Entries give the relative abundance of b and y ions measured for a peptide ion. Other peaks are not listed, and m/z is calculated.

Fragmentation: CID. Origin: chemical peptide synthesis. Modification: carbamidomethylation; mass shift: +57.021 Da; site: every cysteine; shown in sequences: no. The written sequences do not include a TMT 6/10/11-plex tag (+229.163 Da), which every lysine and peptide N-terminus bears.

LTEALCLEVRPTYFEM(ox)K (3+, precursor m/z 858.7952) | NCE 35
708.3813:999 y9 2+
1001.5206:250 y14 2+
1026.5374:500 b15 2+
1116.5658:500 y16 2+
1159.6230:749 b8
1160.5859:500 y7

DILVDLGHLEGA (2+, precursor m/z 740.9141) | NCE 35
345.1971:180 b1
458.2812:20 b2
526.2620:40 y5
546.8162:450 b8 2+
571.3653:30 b3
583.2834:50 y6
603.3582:420 b9 2+
667.8795:999 b10 2+
670.4337:70 b4
696.3675:509 y7
785.4606:320 b5
811.3945:40 y8
898.5447:110 b6
910.4629:10 y9
955.5662:240 b7
1023.5469:10 y10
1092.6251:60 b8
1136.6310:140 y11

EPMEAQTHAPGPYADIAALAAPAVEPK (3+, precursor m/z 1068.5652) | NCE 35
359.2128:30 b1
376.2757:30 y1
473.3285:160 y2
562.8475:10 y9 2+
602.3711:40 y3
612.7977:20 b9 2+
701.4395:30 y4
716.3486:20 b4
772.4766:30 y5
787.3857:10 b5
819.8928:20 b13 2+
855.4114:30 b14 2+
864.9903:10 y15 2+
869.5294:619 y6
913.5167:160 y16 2+
915.4443:30 b6
940.5665:190 y7
942.0274:70 y17 2+
969.4669:140 b16 2+
990.5538:30 y18 2+
1004.9854:170 b17 2+
1011.6036:150 y8
1016.4920:20 b7
1026.0724:30 y19 2+
1040.5040:240 b18 2+
1094.6018:10 y20 2+
1097.0460:160 b19 2+
1124.6876:60 y9
1132.5646:619 b20 2+
1153.5509:70 b8
1168.0831:999 b21 2+
1195.7247:40 y10
1216.6095:20 b22 2+
1224.5880:180 b9
1244.6735:30 y23 2+
1252.1281:40 b23 2+
1266.7620:40 y11
1301.6622:50 b24 2+
1321.6407:20 b10
1366.1836:90 b25 2+
1379.8459:30 y12
1414.7100:30 b26 2+
1423.2415:80 y26 2+
1980.1003:10 y18

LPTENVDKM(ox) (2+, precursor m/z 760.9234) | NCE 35
343.2543:779 b1
440.3070:20 b2
523.3112:549 y2
541.3547:40 b3
589.7999:190 y8 2+
638.3381:90 y3
670.3973:180 b4
678.4004:529 b8 2+
737.4065:30 y4
784.4402:50 b5
851.4494:130 y5
883.5087:70 b6
980.4920:30 y6
998.5356:999 b7
1081.5397:20 y7
1178.5924:949 y8

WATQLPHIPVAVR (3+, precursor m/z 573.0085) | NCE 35
175.1190:20 y1
396.2480:40 y7 2+
416.2495:20 b1
444.7743:350 y8 2+
487.2866:50 b2
501.3164:40 y9 2+
532.2980:709 b7 2+
541.3456:999 y5
588.8400:170 b8 2+
651.3881:10 y12 2+
654.4297:200 y6
716.3929:220 b4
722.4191:60 b11 2+
771.9533:70 b12 2+
791.4886:80 y7
829.4769:440 b5
888.5414:190 y8
1063.5886:10 b7

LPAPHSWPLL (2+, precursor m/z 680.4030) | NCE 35
245.1860:10 y2
342.2387:340 y3
343.2543:110 b1
373.2315:110 b5 2+
416.7476:250 b6 2+
509.7872:260 b7 2+
511.3441:200 b3
528.3181:140 y4
558.3136:70 b8 2+
608.3969:30 b4
615.3501:599 y5
745.4558:240 b5
832.4879:230 b6
849.4617:80 y7
1017.5516:210 y9
1018.5671:999 b7

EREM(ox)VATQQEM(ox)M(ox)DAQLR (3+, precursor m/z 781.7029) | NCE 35
487.2987:999 y4
595.8055:250 b8 2+
659.8348:250 b9 2+
724.3561:500 b10 2+
749.3610:250 y6
896.3964:749 y7
928.9050:500 b13 2+

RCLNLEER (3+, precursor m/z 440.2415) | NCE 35
175.1190:130 y1
193.6393:20 b1 2+
273.6477:20 y4 2+
304.1616:440 y2
386.2713:10 b1
387.2112:140 y6 2+
433.2041:20 y3
443.7602:110 b5 2+
508.2814:999 b6 2+
546.3019:90 b2
572.8027:450 b7 2+
660.3311:40 y5
773.4290:30 b4

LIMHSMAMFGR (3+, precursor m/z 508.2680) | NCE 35
175.1190:40 y1
232.1404:20 y2
343.2543:40 b1
356.6671:30 y6 2+
362.7225:859 b4 2+
379.2088:190 y3
400.1831:10 y7 2+
406.2385:959 b5 2+
456.3383:230 b2
468.7126:180 y8 2+
471.7588:300 b6 2+
534.2328:60 y9 2+
572.7975:130 b8 2+
581.2864:759 y5
587.3788:999 b3
646.3318:20 b9 2+
674.8425:80 b10 2+
712.3269:450 y6
724.4377:160 b4
799.3589:789 y7
936.4178:20 y8

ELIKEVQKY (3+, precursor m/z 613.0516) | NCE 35
359.2128:230 b1
472.2969:529 b2
536.3444:999 b5 2+
539.3391:230 y2
585.3809:659 b3
626.8869:350 y6 2+
649.9078:340 b7 2+
667.3976:370 y3
683.4290:360 y7 2+
739.9709:609 y8 2+
766.4661:360 y4
895.5087:150 y5
942.6389:20 b4
1071.6814:50 b5
1170.7499:30 b6
1298.8083:30 b7

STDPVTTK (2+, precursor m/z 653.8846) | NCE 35
317.2022:20 b1
376.2757:60 y1
418.2499:30 b2
477.3234:40 y2
533.2769:989 b3
578.3711:110 y3
630.3297:30 b4
677.4395:20 y4
729.3980:20 b5
774.4922:999 y5
830.4457:20 b6
889.5192:30 y6
931.4934:10 b7
990.5669:30 y7